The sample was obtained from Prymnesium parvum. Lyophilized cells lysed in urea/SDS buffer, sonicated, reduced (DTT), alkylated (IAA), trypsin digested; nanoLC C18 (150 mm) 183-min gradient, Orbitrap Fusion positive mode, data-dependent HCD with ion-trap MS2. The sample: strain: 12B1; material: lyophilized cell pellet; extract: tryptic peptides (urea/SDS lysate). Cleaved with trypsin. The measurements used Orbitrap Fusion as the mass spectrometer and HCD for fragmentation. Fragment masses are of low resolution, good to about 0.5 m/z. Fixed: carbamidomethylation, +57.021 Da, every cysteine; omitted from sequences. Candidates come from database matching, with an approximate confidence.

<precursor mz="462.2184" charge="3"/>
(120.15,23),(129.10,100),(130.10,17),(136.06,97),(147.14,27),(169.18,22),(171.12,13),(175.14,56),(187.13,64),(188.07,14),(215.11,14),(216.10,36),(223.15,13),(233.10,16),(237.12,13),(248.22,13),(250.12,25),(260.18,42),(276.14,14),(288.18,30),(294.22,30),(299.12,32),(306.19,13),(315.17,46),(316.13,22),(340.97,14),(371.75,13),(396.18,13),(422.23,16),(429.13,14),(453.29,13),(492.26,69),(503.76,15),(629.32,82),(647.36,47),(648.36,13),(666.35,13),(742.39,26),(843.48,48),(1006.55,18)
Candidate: TNYYTIHSTER (prob. 99%)
Modifications: none
Formula: C60H89N17O21
Matched intensity: 46%
Cleavages seen: 7 of 10
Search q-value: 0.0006
Order not fixed by the main ion series: T1-N2, S8-E10
Fragment matches: {"175.14": "y1 +R", "492.26": "y4 +STE", "629.32": "y5 +H", "315.17": "y5^2", "742.39": "y6 +I", "371.75": "y6^2", "248.22": "y6^3", "843.48": "y7 +T", "422.23": "y7^2", "1006.55": "y8 +Y", "503.76": "y8^2", "216.10": "b2 +TN", "306.19": "y5-H2O^2", "136.06": "Y immonium"}